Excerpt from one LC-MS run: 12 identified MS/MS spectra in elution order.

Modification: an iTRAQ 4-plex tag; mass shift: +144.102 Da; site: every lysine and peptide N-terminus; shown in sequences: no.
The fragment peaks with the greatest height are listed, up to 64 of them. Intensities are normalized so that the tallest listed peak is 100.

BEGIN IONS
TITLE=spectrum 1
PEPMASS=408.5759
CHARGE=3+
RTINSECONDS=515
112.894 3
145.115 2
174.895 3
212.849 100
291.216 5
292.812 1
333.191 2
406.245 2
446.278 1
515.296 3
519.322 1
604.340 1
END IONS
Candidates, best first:
* STLSATIDK: probable, 90%
Bond coverage: 6 of 8
Labelled peaks: y1 = 291.22 | y2 = 406.25 | y3 = 519.32 | b2 = 333.19 | b3 = 446.28 | b5 = 604.34 | b4-H2O = 515.30

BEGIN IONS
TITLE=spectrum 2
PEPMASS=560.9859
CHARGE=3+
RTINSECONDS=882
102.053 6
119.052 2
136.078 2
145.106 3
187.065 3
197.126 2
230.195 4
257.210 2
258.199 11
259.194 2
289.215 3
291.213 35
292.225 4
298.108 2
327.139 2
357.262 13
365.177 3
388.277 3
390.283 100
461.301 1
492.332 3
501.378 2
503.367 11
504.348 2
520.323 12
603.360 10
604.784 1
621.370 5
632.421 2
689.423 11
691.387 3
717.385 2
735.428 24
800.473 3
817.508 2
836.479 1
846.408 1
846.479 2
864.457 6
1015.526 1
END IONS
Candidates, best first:
* LVYTNEQGEIVK: secure, 99%
Bond coverage: 11 of 11
Labelled peaks: y1 = 291.21 | y2 = 390.28 | y3 = 503.37 | y4 = 632.42 | y5 = 689.42 | y6 = 817.51 | b1 = 258.20 | b2 = 357.26 | b3 = 520.32 | b4 = 621.37 | b5 = 735.43 | b6 = 864.46 | y6-NH3 = 800.47 | b4-H2O = 603.36 | b5-H2O = 717.39 | a1 = 230.20 | a3 = 492.33 | Imm-E = 102.05 | Imm-Y = 136.08 | cleaved tag = 145.11

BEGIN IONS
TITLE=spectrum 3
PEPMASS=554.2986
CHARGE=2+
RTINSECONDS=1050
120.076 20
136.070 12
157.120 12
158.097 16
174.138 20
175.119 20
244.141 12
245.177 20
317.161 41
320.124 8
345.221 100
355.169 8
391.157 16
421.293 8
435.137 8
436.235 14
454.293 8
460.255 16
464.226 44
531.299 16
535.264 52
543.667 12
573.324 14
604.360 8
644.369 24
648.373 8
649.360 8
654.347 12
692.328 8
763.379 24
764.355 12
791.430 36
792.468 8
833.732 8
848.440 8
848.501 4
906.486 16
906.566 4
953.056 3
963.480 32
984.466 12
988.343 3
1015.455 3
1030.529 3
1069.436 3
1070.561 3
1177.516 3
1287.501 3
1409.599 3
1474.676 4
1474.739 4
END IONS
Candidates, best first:
* GDFAIDIGR: secure, 99%
Bond coverage: 7 of 8
Labelled peaks: y1 = 175.12 | y3 = 345.22 | y4 = 460.26 | y5 = 573.32 | y6 = 644.37 | y7 = 791.43 | y8 = 906.49 | b2 = 317.16 | b3 = 464.23 | b4 = 535.26 | b5 = 648.37 | b6 = 763.38 | y1-NH3 = 158.10 | a1 = 174.14 | a3 = 436.24

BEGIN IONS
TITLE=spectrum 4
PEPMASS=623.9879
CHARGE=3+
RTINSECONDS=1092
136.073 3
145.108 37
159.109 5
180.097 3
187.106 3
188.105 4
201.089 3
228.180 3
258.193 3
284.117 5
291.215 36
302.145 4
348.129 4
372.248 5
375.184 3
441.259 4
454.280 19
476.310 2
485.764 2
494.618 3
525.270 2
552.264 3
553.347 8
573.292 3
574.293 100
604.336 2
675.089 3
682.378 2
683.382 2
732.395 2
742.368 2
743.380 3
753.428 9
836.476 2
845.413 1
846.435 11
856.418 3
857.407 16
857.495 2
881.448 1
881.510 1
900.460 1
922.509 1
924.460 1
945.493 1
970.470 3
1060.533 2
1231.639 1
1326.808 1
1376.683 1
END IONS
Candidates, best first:
* INSDPADIM[Oxidation]AEVYK: secure, 99%
Bond coverage: 10 of 13
Labelled peaks: y1 = 291.22 | y2 = 454.28 | y3 = 553.35 | y4 = 682.38 | y5 = 753.43 | y6 = 900.46 | b1 = 258.19 | b4 = 574.29 | b6 = 742.37 | b7 = 857.41 | b8 = 970.47 | b3-H2O = 441.26 | AE internal = 201.09 | Imm-Y = 136.07 | cleaved tag = 145.11

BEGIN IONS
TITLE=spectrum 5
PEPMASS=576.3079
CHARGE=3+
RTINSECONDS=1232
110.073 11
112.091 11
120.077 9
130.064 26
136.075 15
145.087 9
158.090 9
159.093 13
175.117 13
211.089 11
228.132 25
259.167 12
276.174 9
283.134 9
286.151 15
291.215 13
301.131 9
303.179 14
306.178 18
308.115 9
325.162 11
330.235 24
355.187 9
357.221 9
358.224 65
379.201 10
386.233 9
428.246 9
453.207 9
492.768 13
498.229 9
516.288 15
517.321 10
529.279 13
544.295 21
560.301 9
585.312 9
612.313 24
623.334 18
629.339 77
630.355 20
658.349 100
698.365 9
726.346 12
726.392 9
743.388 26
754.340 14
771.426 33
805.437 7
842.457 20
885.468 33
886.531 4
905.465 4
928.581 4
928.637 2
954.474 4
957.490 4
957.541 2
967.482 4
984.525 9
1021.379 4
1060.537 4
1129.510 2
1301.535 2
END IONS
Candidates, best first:
* GGVWNLNVNPGTAGAR: secure, 99%
Bond coverage: 9 of 15
Labelled peaks: y1 = 175.12 | y3 = 303.18 | y7 = 629.34 | y8 = 743.39 | y9 = 842.46 | b3 = 358.22 | b4 = 544.30 | b5 = 658.35 | b6 = 771.43 | b7 = 885.47 | b8 = 984.53 | y1-NH3 = 158.09 | y3-NH3 = 286.15 | y7-NH3 = 612.31 | y7-H2O²⁺ = 306.18 | y8-NH3 = 726.35 | y14-NH3²⁺ = 726.39 | b8-NH3 = 967.48 | a3 = 330.24 | a5 = 630.36 | NL internal = 228.13 | WN internal = 301.13 | Imm-W = 159.09

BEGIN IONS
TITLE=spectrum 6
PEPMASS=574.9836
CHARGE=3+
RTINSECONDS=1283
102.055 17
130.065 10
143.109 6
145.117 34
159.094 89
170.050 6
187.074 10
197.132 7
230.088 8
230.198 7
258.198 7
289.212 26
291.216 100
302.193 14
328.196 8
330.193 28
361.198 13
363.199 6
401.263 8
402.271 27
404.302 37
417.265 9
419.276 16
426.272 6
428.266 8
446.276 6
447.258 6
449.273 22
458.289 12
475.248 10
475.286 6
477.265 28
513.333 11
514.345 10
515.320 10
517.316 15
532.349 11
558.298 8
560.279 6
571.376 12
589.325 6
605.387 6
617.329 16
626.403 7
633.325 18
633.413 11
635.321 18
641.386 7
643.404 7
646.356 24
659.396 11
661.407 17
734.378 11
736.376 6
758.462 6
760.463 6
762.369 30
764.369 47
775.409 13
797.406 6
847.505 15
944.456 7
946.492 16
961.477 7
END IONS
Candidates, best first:
* ISTAEEWETLQK: probable, 90%
Bond coverage: 10 of 11
Labelled peaks: y1 = 291.22 | y2 = 419.28 | y3 = 532.35 | y4 = 633.41 | b1 = 258.20 | b3 = 446.28 | b4 = 517.32 | b5 = 646.36 | b6 = 775.41 | b7 = 961.48 | y2-H2O = 401.26 | y3-H2O = 514.35 | y3-NH3 = 515.32 | b3-H2O = 428.27 | a1 = 230.20 | Imm-E = 102.06 | Imm-W = 159.09

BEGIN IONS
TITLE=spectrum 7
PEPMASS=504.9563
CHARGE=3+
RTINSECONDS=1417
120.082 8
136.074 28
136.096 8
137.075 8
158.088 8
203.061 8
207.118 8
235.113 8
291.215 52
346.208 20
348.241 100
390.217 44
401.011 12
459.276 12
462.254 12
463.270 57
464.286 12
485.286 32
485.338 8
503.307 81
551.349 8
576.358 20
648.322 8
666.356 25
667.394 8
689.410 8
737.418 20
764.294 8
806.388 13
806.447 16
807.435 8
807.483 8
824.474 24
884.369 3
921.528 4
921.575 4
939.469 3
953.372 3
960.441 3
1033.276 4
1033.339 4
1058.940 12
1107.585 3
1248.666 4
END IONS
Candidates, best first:
* GSTIYASLIDGK: secure, 99%
Bond coverage: 9 of 11
Labelled peaks: y1 = 291.22 | y2 = 348.24 | y3 = 463.27 | y4 = 576.36 | y5 = 689.41 | b3 = 390.22 | b4 = 503.31 | b5 = 666.36 | b6 = 737.42 | b4-H2O = 485.29 | b5-H2O = 648.32 | b7-H2O = 806.39 | YA-CO internal = 207.12 | YA internal = 235.11 | Imm-Y = 136.07 | Imm-Y isotope = 137.08

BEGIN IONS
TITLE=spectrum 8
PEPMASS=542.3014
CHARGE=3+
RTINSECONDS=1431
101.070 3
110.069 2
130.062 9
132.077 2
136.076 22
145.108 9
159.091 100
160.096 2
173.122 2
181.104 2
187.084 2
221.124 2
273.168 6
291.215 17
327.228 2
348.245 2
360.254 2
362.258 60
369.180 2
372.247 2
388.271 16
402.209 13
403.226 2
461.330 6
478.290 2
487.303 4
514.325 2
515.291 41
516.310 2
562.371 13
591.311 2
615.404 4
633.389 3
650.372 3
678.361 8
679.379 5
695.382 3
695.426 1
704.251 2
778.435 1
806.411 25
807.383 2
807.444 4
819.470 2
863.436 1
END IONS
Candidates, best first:
* QELYQWATVAK: secure, 99%
Bond coverage: 10 of 10
Labelled peaks: y1 = 291.22 | y2 = 362.26 | y3 = 461.33 | y4 = 562.37 | y5 = 633.39 | y6 = 819.47 | b1 = 273.17 | b2 = 402.21 | b3 = 515.29 | b4 = 678.36 | b5 = 806.41 | y2-NH3²⁺ = 173.12 | y5-H2O = 615.40 | a3 = 487.30 | Imm-Q = 101.07 | Imm-Y = 136.08 | Imm-W = 159.09 | cleaved tag = 145.11 | Imm-W isotope = 160.10

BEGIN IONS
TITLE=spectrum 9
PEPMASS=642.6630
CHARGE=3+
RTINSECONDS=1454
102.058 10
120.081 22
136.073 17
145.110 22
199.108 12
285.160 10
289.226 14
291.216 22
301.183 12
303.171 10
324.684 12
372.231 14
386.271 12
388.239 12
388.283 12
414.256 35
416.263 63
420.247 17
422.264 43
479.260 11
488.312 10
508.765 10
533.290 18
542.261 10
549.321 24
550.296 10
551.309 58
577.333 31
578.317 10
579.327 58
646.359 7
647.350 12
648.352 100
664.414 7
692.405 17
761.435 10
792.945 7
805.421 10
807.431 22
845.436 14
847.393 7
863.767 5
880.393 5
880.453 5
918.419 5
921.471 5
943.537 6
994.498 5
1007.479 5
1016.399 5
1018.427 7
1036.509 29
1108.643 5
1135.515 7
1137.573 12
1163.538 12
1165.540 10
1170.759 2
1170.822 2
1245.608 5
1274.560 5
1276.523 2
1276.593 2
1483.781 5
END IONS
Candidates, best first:
* GTLYLDNDELPEMK: secure, 99%
Bond coverage: 12 of 13
Labelled peaks: y1 = 291.22 | y2 = 422.26 | y3 = 551.31 | y4 = 648.35 | y4²⁺ = 324.68 | y5 = 761.44 | b2 = 303.17 | b3 = 416.26 | b4 = 579.33 | b5 = 692.41 | b6 = 807.43 | b7 = 921.47 | b8 = 1036.51 | b9 = 1165.54 | y3-H2O = 533.29 | b2-H2O = 285.16 | a5 = 664.41 | Imm-E = 102.06 | Imm-Y = 136.07 | cleaved tag = 145.11

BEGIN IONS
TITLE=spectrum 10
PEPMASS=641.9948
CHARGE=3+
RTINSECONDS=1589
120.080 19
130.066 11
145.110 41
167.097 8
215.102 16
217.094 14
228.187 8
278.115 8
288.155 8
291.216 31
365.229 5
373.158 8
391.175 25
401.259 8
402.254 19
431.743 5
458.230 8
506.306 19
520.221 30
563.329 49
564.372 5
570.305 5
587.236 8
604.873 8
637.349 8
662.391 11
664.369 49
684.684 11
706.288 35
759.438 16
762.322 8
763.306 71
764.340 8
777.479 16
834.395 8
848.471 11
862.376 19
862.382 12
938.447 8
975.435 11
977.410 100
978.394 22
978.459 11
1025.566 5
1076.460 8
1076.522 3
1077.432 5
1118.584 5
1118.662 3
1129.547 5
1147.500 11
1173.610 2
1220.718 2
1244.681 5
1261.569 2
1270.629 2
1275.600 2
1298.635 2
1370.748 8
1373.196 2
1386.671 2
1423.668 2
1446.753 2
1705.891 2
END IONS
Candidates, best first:
* MDEWGVDVALTGSQK: secure, 99%
Bond coverage: 12 of 14
Labelled peaks: y1 = 291.22 | y3 = 506.31 | y4 = 563.33 | y5 = 664.37 | y6 = 777.48 | y7 = 848.47 | b2 = 391.18 | b3 = 520.22 | b4 = 706.29 | b5 = 763.31 | b6 = 862.38 | b7 = 977.41 | b8 = 1076.46 | b9 = 1147.50 | y2-H2O = 401.26 | y2-NH3 = 402.25 | y6-H2O = 759.44 | b2-H2O = 373.16 | b9-H2O = 1129.55 | a6 = 834.40 | VD internal = 215.10 | cleaved tag = 145.11

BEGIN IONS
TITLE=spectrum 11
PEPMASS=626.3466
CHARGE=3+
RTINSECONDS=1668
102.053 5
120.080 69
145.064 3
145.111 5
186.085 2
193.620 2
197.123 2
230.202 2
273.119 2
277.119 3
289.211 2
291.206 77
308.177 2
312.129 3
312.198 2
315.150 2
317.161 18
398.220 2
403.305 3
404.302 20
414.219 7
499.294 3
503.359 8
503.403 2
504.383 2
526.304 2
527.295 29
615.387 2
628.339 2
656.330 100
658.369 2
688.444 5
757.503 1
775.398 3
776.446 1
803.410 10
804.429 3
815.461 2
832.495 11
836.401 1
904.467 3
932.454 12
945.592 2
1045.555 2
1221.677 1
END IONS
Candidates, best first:
* GDPIEFELGSGQVIK: secure, 99%
Bond coverage: 11 of 14
Labelled peaks: y1 = 291.21 | y2 = 404.30 | y3 = 503.36 | y5 = 688.44 | y7 = 832.50 | y8 = 945.59 | y10 = 1221.68 | b2 = 317.16 | b3 = 414.22 | b4 = 527.30 | b5 = 656.33 | b6 = 803.41 | b7 = 932.45 | b8 = 1045.56 | y7-NH3 = 815.46 | a4 = 499.29 | a5 = 628.34 | a7 = 904.47 | GS internal = 145.06 | GQ internal = 186.09 | SGQ internal = 273.12 | EF internal = 277.12 | Imm-E = 102.05 | Imm-F = 120.08 | cleaved tag = 145.11

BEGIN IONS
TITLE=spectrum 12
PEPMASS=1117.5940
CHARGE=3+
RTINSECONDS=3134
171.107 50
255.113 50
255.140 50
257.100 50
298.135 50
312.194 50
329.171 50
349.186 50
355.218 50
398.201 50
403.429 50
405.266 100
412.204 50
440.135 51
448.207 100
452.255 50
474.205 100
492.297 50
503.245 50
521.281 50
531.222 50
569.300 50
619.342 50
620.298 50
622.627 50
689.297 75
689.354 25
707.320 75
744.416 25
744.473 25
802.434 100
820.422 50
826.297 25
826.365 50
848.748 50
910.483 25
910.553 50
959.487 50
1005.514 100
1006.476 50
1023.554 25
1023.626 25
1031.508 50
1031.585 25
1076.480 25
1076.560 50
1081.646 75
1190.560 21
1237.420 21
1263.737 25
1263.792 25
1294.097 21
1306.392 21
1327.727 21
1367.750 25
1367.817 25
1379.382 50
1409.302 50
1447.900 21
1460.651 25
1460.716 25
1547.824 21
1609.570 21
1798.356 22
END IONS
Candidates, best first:
* DSTTASLNAANSNIPAPTLSLSGLISAFSNK: probable, 90%
Bond coverage: 12 of 30
Labelled peaks: y2 = 405.27 | y3 = 492.30 | y7 = 910.48 | y8 = 1023.63 | y12 = 1367.75 | b3 = 448.21 | b5 = 620.30 | b6 = 707.32 | b7 = 820.42 | b9 = 1005.51 | b10 = 1076.56 | b11 = 1190.56 | y11-NH3 = 1263.74 | b6-H2O = 689.30 | b7-H2O = 802.43 | PTL internal = 312.19

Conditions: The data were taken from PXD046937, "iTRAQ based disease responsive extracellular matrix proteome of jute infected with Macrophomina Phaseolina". Species of origin: Corchorus olitorius. Recorded for this sample: run type: fraction series; material: seedling extracellular matrix; extract: CaCl2-extracted cell wall proteins; itraq mix: uninfected control (114), Macrophomina phaseolina infected 24 h (115), 48 h (116), 96 h (117); fraction: SCX fraction 7. Proteins were cut into peptides with trypsin. Spectra were acquired on TripleTOF 6600.